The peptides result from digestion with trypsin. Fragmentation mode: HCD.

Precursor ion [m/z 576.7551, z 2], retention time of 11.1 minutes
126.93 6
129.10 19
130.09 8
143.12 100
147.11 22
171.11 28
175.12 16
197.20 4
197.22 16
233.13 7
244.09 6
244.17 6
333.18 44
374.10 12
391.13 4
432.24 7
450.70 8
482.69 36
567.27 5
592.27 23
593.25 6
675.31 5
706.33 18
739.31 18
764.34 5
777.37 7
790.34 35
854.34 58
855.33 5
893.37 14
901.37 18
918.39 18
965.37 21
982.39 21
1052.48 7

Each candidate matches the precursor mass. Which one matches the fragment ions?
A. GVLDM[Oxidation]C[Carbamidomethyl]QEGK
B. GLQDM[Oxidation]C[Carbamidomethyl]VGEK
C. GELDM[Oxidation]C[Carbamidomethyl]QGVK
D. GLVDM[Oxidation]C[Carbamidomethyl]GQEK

B, GLQDM[Oxidation]C[Carbamidomethyl]VGEK.

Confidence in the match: almost certain
Annotated peaks:
143.12: a2
854.34: y7
333.18: y3
482.69: y8-H2O 2+
790.34: y7-CH4SO
171.11: b2
592.27: y5
147.11: y1
965.37: y8-NH3
982.39: y8
129.10: y1-H2O
739.31: y6
130.09: y1-NH3
432.24: y4
244.09: internal QD
391.13: internal QDM[Oxidation]